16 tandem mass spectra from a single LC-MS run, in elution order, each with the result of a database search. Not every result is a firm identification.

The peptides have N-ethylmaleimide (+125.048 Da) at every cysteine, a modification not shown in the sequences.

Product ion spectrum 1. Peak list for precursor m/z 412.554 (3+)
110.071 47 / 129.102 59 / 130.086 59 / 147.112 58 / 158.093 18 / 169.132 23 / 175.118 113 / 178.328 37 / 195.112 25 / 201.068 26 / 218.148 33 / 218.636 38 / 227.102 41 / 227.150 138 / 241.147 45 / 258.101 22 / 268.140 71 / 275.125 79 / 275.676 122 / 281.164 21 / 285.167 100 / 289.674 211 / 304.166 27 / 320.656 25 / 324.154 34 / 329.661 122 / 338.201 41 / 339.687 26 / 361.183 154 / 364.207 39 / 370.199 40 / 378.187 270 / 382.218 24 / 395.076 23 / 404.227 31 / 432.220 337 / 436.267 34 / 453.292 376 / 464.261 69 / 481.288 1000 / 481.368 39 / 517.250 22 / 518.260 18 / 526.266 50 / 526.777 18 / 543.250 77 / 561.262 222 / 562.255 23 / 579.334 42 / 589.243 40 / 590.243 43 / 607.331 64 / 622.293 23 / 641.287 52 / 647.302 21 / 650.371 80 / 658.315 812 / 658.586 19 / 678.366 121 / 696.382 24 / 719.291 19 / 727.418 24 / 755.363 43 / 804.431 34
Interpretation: QRPVPPEAGER (confidence 99%)
Molecular formula: C52H86N18O17
Calculated monoisotopic mass: 1234.6418 Da
Share of listed intensity explained: 73%
Cleavages seen: 8 of 10
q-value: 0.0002
Species: Rhodotorula toruloides
Observed mass: 1234.640 Da
Interpreted peaks: 158.09 y1-NH3, 175.12 y1, 195.11 PP internal, 227.10 PE internal, 241.15 b4(2+), 268.14 b2-NH3, 281.16 b5-NH3(2+), 285.17 b2, 289.67 b5(2+), 320.66 y6-H2O(2+), 324.15 PPE internal, 329.66 y6(2+), 338.20 b6(2+), 361.18 y3, 364.21 b3-H2O, 378.19 y7(2+), 382.22 b3, 432.22 y4, 453.29 a4, 464.26 b4-NH3, 481.29 b4, 543.25 y5-H2O, 561.26 y5, 641.29 y6-NH3, 658.32 y6, 755.36 y7, 804.43 b7

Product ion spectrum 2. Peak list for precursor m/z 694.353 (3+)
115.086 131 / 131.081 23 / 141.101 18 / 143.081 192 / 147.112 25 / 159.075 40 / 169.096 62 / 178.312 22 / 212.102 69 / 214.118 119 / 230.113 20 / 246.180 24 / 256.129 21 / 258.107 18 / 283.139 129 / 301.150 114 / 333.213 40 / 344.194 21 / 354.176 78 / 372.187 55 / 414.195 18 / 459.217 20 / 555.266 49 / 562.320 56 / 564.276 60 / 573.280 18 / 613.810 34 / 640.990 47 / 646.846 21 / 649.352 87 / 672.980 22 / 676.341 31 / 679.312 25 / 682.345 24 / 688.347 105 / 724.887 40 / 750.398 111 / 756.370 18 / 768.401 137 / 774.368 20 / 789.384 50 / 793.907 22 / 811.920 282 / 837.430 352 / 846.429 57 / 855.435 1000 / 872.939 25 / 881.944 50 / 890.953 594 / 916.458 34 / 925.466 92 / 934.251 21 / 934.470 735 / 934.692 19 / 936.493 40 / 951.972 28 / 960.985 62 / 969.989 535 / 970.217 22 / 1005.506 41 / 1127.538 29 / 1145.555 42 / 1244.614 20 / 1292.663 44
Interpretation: AAASASSSRPASTVSTSSAASVK (confidence 99%)
Molecular formula: C83H145N27O35
Calculated monoisotopic mass: 2080.0396 Da
Share of listed intensity explained: 92%
Cleavages seen: 17 of 22
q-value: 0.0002
Observed mass: 2080.037 Da
Interpreted peaks: 115.09 a2, 131.08 AS-CO internal, 141.10 PA-CO internal, 143.08 b2, 147.11 y1, 159.08 AS internal, 169.10 PA internal, 212.10 AAS-H2O internal, 214.12 b3, 230.11 AAS internal, 246.18 y2, 256.13 PAS internal, 283.14 b4-H2O, 301.15 b4, 333.21 y3, 344.19 a5, 354.18 b5-H2O, 372.19 b5, 459.22 b6, 562.32 y6, 564.28 b13-H2O(2+), 573.28 b13(2+), 613.81 b14-H2O(2+), 649.35 y7, 688.35 p-H2O(3+), 724.89 y15(2+), 750.40 y8, 768.40 y16(2+), 789.38 b9, 811.92 y17(2+), 837.43 y9, 846.43 y18-H2O(2+), 855.44 y18(2+), 881.94 y19-H2O(2+), 890.95 y19(2+), 925.47 y20-H2O(2+), 934.47 y20(2+), 936.49 y10, 960.99 y21-H2O(2+), 969.99 y21(2+), 1005.51 y22(2+), 1127.54 b13-H2O, 1145.56 b13, 1244.61 b14, 1292.66 y14

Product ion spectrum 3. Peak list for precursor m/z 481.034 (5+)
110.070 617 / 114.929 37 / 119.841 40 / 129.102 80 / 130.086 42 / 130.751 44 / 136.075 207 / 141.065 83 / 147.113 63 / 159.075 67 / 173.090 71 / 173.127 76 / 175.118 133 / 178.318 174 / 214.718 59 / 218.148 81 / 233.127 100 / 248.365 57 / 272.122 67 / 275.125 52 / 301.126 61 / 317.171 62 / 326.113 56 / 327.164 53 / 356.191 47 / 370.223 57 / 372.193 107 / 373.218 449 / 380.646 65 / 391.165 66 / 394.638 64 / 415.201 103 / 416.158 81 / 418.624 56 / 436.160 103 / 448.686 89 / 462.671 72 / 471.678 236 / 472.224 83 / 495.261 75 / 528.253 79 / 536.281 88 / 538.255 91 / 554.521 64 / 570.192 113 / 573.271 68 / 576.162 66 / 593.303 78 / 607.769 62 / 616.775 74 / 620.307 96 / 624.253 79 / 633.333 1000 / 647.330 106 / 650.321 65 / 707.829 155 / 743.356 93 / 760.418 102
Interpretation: ADYHHPSLSHSLSAHQPYPTR (confidence 90%)
Molecular formula: C106H153N33O32
Calculated monoisotopic mass: 2400.1359 Da
Share of listed intensity explained: 53%
Cleavages seen: 6 of 20
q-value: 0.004
Observed mass: 2400.134 Da
Interpreted peaks: 110.07 imm. H, 136.08 imm. Y, 159.08 a2, 175.12 y1, 275.13 HH internal, 301.13 YH internal, 317.17 y5(2+), 356.19 y3-NH3, 372.19 y6-H2O(2+), 373.22 y3, 416.16 DYH internal, 536.28 y4, 593.30 y16(3+), 607.77 b11-H2O(2+), 616.78 b11(2+), 620.31 y11-NH3(2+), 624.25 b5, 633.33 y5, 707.83 b13-H2O(2+)

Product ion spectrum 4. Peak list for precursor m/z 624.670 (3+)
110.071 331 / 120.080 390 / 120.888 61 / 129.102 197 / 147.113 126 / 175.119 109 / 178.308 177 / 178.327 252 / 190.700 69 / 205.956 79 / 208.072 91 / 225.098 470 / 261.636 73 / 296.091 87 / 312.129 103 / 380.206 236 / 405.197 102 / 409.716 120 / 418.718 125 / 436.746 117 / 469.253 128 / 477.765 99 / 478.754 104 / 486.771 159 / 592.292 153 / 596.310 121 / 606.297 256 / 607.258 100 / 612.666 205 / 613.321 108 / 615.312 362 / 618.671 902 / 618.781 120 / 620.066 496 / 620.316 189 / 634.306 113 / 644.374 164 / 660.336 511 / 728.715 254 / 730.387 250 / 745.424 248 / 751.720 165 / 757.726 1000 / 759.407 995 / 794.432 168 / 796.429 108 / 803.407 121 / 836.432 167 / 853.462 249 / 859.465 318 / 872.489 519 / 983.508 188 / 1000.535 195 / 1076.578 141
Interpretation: QGVKPTANGFIVSHTSTK (confidence 90%)
Molecular formula: C82H134N24O26
Calculated monoisotopic mass: 1870.9901 Da
Share of listed intensity explained: 50%
Cleavages seen: 8 of 17
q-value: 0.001
Species: Rhodotorula toruloides
Observed mass: 1870.988 Da
Interpreted peaks: 110.07 imm. H, 120.08 imm. F, 129.10 y1-H2O, 147.11 y1, 225.10 SH internal, 380.21 y7(2+), 418.72 b9-NH3(2+), 436.75 y8(2+), 618.67 p-H2O(3+), 660.34 y6, 730.39 y14(2+), 759.41 y7, 794.43 y15(2+), 796.43 b8, 836.43 b9-NH3, 853.46 b9, 872.49 y8, 983.51 b10-NH3, 1000.54 b10, 1076.58 y10

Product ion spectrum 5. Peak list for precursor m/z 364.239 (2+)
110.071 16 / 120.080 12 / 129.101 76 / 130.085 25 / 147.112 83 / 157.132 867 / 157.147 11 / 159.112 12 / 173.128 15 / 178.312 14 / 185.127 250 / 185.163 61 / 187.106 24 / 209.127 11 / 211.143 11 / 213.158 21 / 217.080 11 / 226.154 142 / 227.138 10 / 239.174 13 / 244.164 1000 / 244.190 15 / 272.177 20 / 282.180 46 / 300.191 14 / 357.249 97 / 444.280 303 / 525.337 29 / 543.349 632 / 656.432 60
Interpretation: ALVSLPK (confidence 99%)
Molecular formula: C34H62N8O9
Calculated monoisotopic mass: 726.4640 Da
Share of listed intensity explained: 97%
Cleavages seen: 6 of 6
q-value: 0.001
Observed mass: 726.463 Da
Interpreted peaks: 129.10 y1-H2O, 130.09 y1-NH3, 147.11 y1, 157.13 a2, 159.11 VS-CO internal, 185.13 b2, 185.16 LV-CO internal, 187.11 VS internal, 211.14 LP internal, 213.16 LV internal, 226.15 y2-H2O, 227.14 y2-NH3, 244.16 y2, 272.18 y5(2+), 282.18 LVS-H2O internal, 300.19 LVS internal, 357.25 y3, 444.28 y4, 525.34 y5-H2O, 543.35 y5, 656.43 y6

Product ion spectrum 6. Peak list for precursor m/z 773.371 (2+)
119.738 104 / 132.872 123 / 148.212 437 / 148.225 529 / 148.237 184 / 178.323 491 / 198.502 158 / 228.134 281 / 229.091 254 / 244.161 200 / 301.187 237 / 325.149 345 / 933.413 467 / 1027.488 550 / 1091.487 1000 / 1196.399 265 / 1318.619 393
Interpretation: LNGGLGTTM[Oxidation]GCVGPK (confidence 90%)
Molecular formula: C64H108N18O22S2
Calculated monoisotopic mass: 1544.7327 Da
Share of listed intensity explained: 62%
Cleavages seen: 5 of 14
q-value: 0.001
Observed mass: 1544.727 Da
Interpreted peaks: 228.13 b2, 229.09 NGG internal, 244.16 y2, 301.19 y3, 325.15 b4-NH3, 933.41 y8, 1027.49 y10-CH4SO, 1091.49 y10, 1318.62 y13

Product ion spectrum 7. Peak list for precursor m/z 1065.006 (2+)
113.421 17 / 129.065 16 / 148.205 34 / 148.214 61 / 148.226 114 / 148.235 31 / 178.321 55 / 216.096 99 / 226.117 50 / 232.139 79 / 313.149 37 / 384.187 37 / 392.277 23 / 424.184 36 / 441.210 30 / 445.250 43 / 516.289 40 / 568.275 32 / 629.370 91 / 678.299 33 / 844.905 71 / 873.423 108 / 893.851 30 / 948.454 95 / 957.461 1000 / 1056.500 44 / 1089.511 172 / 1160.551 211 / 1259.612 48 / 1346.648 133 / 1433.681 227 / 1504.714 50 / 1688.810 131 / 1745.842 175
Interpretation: TNPAGPSASSVASEEDLANVGR (confidence 99%)
Molecular formula: C86H141N27O36
Calculated monoisotopic mass: 2128.0033 Da
Share of listed intensity explained: 88%
Cleavages seen: 14 of 21
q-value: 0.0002
Species: Rhodotorula toruloides
Observed mass: 2127.997 Da
Interpreted peaks: 129.07 AG internal, 216.10 b2, 226.12 PAG internal, 232.14 y2, 313.15 b3, 384.19 b4, 424.18 b5-NH3, 441.21 b5, 445.25 y4, 516.29 y5, 629.37 y6, 844.91 y17(2+), 873.42 y18(2+), 948.45 y20-H2O(2+), 957.46 y20(2+), 1056.50 p-NH3(2+), 1089.51 y10, 1160.55 y11, 1259.61 y12, 1346.65 y13, 1433.68 y14, 1504.71 y15, 1688.81 y17, 1745.84 y18

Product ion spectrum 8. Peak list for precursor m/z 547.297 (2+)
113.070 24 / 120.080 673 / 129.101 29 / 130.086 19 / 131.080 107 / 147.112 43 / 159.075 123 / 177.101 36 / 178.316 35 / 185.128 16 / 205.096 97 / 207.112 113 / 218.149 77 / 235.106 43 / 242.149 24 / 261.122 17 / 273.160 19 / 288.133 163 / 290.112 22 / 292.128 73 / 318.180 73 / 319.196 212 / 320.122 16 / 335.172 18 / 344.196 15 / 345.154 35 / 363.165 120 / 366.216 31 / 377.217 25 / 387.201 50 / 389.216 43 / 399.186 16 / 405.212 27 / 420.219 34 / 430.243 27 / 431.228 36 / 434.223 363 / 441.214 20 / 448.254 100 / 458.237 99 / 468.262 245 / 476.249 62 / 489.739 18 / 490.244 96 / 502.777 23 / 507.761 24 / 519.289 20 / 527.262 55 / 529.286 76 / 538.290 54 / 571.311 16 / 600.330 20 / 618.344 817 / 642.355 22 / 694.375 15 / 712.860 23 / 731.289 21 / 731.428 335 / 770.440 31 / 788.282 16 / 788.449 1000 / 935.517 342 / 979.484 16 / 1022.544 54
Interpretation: ASFGLALDTAK (confidence 99%)
Molecular formula: C49H80N12O16
Calculated monoisotopic mass: 1092.5815 Da
Share of listed intensity explained: 88%
Cleavages seen: 9 of 10
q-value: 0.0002
Observed mass: 1092.579 Da
Interpreted peaks: 120.08 imm. F, 129.10 y1-H2O, 130.09 y1-NH3, 131.08 a2, 147.11 y1, 159.08 b2, 177.10 FG-CO internal, 185.13 LA internal, 205.10 FG internal, 207.11 SF-CO internal, 218.15 y2, 235.11 SF internal, 242.15 GLA internal, 288.13 b3-H2O, 292.13 SFG internal, 318.18 FGL internal, 319.20 y3, 335.17 a4, 345.15 b4-H2O, 363.17 b4, 366.22 y7(2+), 389.22 FGLA internal, 405.21 SFGL internal, 434.22 y4, 448.25 a5, 458.24 b5-H2O, 468.26 y9(2+), 476.25 b5, 502.78 y10-H2O(2+), 538.29 p-H2O(2+), 600.33 y6-H2O, 618.34 y6, 642.36 b7-H2O, 731.43 y7, 770.44 y8-H2O, 788.45 y8, 935.52 y9, 1022.54 y10

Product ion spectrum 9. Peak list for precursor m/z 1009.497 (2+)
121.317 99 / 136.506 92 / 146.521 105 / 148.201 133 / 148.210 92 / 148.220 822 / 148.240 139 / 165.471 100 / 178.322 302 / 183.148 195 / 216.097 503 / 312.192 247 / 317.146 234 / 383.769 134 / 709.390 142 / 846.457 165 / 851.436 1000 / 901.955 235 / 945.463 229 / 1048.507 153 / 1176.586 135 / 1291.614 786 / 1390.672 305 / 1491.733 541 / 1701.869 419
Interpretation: SQTPITVDQSDLDTLEQK (confidence 90%)
Molecular formula: C84H140N22O35
Calculated monoisotopic mass: 2016.9851 Da
Share of listed intensity explained: 67%
Cleavages seen: 8 of 17
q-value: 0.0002
Species: Rhodotorula toruloides
Observed mass: 2016.979 Da
Interpreted peaks: 216.10 b2, 312.19 TPI internal, 317.15 b3, 709.39 b7-H2O, 846.46 y7, 851.44 y15(2+), 901.96 y16(2+), 1048.51 y9, 1176.59 y10, 1291.61 y11, 1390.67 y12, 1491.73 y13, 1701.87 y15

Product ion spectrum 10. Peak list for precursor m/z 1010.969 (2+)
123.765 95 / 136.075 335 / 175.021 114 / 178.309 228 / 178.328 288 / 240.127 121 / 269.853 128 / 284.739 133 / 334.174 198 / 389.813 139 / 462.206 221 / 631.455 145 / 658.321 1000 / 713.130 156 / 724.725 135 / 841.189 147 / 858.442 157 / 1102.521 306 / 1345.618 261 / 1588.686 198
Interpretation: GLYVGDAENPM[Oxidation]SIPVCSK (confidence 90%)
Molecular formula: C87H137N21O30S2
Calculated monoisotopic mass: 2019.9282 Da
Share of listed intensity explained: 59%
Cleavages seen: 7 of 17
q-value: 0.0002
Observed mass: 2019.923 Da
Interpreted peaks: 136.08 imm. Y, 334.17 b3, 462.21 y3, 658.32 y5, 858.44 y7, 1102.52 y9, 1345.62 y11, 1588.69 y14

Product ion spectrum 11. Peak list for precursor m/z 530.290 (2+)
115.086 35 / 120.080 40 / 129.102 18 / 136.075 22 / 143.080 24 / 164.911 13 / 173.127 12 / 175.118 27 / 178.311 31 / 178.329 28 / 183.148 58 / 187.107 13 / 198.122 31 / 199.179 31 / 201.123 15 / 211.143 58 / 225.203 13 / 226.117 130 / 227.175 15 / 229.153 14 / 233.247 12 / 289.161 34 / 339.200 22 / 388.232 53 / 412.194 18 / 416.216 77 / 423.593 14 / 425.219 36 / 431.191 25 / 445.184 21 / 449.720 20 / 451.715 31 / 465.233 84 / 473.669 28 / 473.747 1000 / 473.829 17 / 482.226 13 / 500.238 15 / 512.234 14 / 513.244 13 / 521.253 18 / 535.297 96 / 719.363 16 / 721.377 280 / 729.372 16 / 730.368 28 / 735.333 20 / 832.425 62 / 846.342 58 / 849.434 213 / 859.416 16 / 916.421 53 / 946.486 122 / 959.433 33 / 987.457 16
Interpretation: IPQWFVNR (confidence 99%)
Molecular formula: C51H74N14O11
Calculated monoisotopic mass: 1058.5661 Da
Share of listed intensity explained: 71%
Cleavages seen: 7 of 7
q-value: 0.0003
Species: Rhodotorula toruloides
Observed mass: 1058.565 Da
Interpreted peaks: 120.08 imm. F, 175.12 y1, 183.15 a2, 198.12 PQ-CO internal, 211.14 b2, 226.12 PQ internal, 289.16 y2, 339.20 b3, 388.23 y3, 412.19 PQW internal, 425.22 y6(2+), 465.23 y7-NH3(2+), 473.75 y7(2+), 535.30 y4, 721.38 y5, 849.43 y6, 946.49 y7

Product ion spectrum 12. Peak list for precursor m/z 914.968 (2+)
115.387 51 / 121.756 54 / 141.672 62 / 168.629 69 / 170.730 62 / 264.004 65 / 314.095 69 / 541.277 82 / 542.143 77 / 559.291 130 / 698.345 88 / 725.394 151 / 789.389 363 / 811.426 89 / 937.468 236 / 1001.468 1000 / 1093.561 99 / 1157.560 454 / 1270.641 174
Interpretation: LLNSMIGVPDPTM[Oxidation]TPAR (confidence 90%)
Molecular formula: C78H133N21O25S2
Calculated monoisotopic mass: 1827.9223 Da
Share of listed intensity explained: 80%
Cleavages seen: 4 of 16
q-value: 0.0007
Observed mass: 1827.921 Da
Interpreted peaks: 541.28 b5-H2O, 559.29 b5, 725.39 y7-CH4SO, 789.39 y7, 937.47 y9-CH4SO, 1001.47 y9, 1093.56 y11-CH4SO, 1157.56 y11, 1270.64 y12

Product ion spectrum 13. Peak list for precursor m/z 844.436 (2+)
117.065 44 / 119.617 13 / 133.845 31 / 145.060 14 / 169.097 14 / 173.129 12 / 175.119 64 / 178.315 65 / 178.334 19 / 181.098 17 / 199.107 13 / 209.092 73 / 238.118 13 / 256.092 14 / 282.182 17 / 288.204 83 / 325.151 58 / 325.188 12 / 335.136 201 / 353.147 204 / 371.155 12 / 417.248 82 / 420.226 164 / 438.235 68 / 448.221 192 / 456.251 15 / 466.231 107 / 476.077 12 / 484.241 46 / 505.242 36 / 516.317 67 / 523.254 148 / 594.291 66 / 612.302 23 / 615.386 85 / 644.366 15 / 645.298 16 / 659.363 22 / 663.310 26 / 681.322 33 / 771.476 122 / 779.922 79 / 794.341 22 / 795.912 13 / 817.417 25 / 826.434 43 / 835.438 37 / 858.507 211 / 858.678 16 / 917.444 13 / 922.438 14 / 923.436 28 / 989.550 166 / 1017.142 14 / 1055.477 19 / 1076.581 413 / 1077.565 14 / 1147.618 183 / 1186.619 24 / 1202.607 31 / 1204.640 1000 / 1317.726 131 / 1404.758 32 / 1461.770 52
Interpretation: EPGSIGASMSGVVVEIR (confidence 99%)
Molecular formula: C71H122N20O25S
Calculated monoisotopic mass: 1686.8611 Da
Share of listed intensity explained: 74%
Cleavages seen: 15 of 16
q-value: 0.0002
Observed mass: 1686.857 Da
Interpreted peaks: 117.07 GS-CO internal, 145.06 GS internal, 175.12 y1, 199.11 a2, 209.09 b2-H2O, 288.20 y2, 353.15 b4-H2O, 371.16 b4, 417.25 y3, 466.23 b5-H2O, 484.24 b5, 516.32 y4, 523.25 b6-H2O, 594.29 b7-H2O, 612.30 b7, 615.39 y5, 659.36 y13(2+), 681.32 b8-H2O, 771.48 y7, 779.92 y16(2+), 835.44 p-H2O(2+), 858.51 y8, 989.55 y9, 1055.48 b12-H2O, 1076.58 y10, 1147.62 y11, 1186.62 y12-H2O, 1204.64 y12, 1317.73 y13, 1404.76 y14, 1461.77 y15

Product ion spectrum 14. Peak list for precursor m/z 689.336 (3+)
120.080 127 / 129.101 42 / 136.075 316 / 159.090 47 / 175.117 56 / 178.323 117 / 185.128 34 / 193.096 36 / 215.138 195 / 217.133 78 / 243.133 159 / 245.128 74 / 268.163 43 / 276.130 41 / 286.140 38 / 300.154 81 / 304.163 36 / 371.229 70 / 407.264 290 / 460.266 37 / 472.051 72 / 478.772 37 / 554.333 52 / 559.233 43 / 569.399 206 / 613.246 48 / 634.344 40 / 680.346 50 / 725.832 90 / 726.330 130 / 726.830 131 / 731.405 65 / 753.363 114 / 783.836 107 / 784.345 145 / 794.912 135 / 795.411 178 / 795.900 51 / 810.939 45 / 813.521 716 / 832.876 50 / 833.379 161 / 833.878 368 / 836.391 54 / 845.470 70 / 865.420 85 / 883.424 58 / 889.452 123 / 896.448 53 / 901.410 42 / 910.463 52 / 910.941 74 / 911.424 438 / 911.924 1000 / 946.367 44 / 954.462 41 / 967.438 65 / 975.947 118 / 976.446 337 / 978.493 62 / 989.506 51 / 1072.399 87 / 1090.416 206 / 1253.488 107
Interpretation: GKDEEEEESGYPFPLVLK (confidence 90%)
Molecular formula: C93H140N20O33
Calculated monoisotopic mass: 2064.9892 Da
Share of listed intensity explained: 28%
Cleavages seen: 6 of 17
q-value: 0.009
Observed mass: 2064.986 Da
Interpreted peaks: 120.08 imm. F, 129.10 y1-H2O, 136.08 imm. Y, 407.26 y7(2+), 554.33 PFPLV internal, 559.23 b5, 569.40 y5, 813.52 y7, 883.42 y15(2+), 946.37 b8, 1072.40 b10-H2O, 1090.42 b10, 1253.49 b11

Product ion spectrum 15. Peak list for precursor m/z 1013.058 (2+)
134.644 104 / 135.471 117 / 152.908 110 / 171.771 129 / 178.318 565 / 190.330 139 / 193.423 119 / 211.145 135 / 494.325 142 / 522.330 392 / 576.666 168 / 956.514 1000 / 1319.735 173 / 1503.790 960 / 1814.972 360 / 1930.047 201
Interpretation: LPPTLPSAQAVQSAALAYAR (confidence 60%) / something else (confidence 40%)
Observed mass: 2024.101 Da
Interpreted peaks: 211.15 b2, 522.33 b5, 956.51 y19(2+), 1503.79 y15, 1814.97 y18

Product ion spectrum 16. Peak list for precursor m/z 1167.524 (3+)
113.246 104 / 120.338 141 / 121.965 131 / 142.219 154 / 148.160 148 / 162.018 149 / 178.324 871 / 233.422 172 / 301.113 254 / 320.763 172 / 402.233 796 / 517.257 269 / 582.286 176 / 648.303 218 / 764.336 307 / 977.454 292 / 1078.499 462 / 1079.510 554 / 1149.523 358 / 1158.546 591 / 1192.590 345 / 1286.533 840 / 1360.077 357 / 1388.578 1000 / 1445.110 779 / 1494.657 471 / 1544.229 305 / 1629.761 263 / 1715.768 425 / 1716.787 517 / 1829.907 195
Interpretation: DQGLVVLGFPSDQFGHQNPEDDETTGSVCQR (confidence 60%) / something else (confidence 40%)
Observed mass: 3499.550 Da
Interpreted peaks: 301.11 b3, 1286.53 y22(2+), 1360.08 y23(2+), 1388.58 y24(2+), 1445.11 y25(2+), 1494.66 y26(2+)
Likely also present: TSTASGLSDSSFLTTLDMDPASK (2+, m/z 1166.54): 402.23 y4, 517.26 y5, 648.30 y6, 977.45 y9, 1078.50 y10

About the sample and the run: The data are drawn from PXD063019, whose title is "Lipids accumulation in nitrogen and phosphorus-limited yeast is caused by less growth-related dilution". Species in the dataset: Yarrowia lipolytica and Rhodotorula toruloides. Experimental condition: strain: IFO0880; material: cells; method: label-free data-dependent acquisition, Orbitrap Fusion Lumos. Proteolysis was carried out with trypsin. The fragmentation method was HCD.